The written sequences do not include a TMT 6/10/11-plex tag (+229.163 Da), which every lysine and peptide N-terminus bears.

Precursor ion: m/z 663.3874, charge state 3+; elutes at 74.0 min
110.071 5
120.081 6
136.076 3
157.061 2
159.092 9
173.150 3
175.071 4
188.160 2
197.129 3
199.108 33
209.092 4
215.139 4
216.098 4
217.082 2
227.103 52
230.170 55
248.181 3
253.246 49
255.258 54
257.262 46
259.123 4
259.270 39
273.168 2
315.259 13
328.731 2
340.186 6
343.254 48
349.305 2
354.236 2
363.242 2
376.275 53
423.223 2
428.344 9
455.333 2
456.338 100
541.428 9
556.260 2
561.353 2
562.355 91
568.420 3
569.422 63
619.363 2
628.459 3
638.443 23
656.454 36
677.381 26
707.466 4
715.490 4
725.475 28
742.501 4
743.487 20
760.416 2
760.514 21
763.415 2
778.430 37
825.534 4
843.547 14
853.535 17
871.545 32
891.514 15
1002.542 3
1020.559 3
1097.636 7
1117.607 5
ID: LLISSQPEITDWK [secure]
Modifications: only the fixed ones
Formula: C86[13C]8H152N18[15N]2O26
Calculated mass: 1987.1396 Da
Explained intensity: 76%
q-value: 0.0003
From protein: Protein SLOW GREEN 1, chloroplastic (KIW84_072198, A0A9D4ZX40)
Protein positions: 170-182
Species: Pisum sativum
Neutral mass: 1987.140 Da
Order not shown by the fragments: none
Labelled peaks: y1 = 376.275, y2 = 562.355, y3 = 677.381, y4 = 778.430, y5 = 891.514, y6 = 1020.559, y7 = 1117.607, b1 = 343.254, b2 = 456.338, b3 = 569.422, b4 = 656.454, b5 = 743.487, b6 = 871.545, b8 = 1097.636, y2-NH3^2+ = 273.168, y4-H2O = 760.416, y6-H2O = 1002.542, b4-H2O = 638.443, b5-H2O = 725.475, b6-H2O = 853.535, a1 = 315.259, a2 = 428.344, a3 = 541.428, a4 = 628.459, a5 = 715.490, a6 = 843.547, int. SS-H2O = 157.061, int. SS = 175.071, int. IT-H2O = 197.129, int. PE-CO = 199.108, int. PE-H2O = 209.092, int. IT = 215.139, int. SQ = 216.098, int. TD = 217.082, int. PE = 227.103, int. PEI = 340.186, int. PEITD = 556.260, imm(W) = 159.092, tag ion = 230.170

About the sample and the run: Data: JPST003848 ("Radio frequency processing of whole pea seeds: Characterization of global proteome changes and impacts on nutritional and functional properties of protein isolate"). Sampled organism(s): Lathyrus oleraceus subsp. oleraceus. Experimental condition: material: seed protein isolate. Protease: trypsin. Mass spectrometer used: Q Exactive.